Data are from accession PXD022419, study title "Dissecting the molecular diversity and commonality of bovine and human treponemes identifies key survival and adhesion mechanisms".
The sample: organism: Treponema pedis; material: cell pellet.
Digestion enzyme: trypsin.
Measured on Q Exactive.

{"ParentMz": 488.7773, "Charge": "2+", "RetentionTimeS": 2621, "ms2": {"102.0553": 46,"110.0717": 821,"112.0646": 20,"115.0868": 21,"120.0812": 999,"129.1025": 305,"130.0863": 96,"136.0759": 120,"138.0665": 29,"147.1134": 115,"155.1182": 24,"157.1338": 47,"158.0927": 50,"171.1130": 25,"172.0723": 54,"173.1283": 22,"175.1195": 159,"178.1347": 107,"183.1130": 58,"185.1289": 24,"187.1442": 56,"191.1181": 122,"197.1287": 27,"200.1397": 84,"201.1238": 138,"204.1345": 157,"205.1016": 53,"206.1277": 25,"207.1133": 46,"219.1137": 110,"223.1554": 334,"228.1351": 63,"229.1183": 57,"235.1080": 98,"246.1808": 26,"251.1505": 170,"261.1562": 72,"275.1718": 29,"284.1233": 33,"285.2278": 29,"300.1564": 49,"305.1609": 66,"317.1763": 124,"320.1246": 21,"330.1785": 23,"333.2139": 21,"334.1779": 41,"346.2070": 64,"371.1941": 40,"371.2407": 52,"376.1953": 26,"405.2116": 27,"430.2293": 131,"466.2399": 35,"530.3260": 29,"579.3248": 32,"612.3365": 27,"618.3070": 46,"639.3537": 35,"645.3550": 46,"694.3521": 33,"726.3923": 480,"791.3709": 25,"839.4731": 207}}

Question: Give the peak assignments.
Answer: 147.1134 y1 +K | 204.1345 y2 +G | 275.1718 y3 +A | 346.2070 y4 +A | 530.3260 y6 +AI | 645.3550 y7 +D | 219.1137 b2 +FA | 129.1025 y1-H2O | 130.0863 y1-NH3 | 191.1181 a2 | 300.1564 int(AID) | 371.1941 int(AIDA) | 120.0812 F immonium

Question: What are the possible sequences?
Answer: FAIDAIAAGK
ID confidence: 0.95

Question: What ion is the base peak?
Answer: m/z 120.0812 is due to F immonium, that is, the immonium ion of phenylalanine.

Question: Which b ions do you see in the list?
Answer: b2.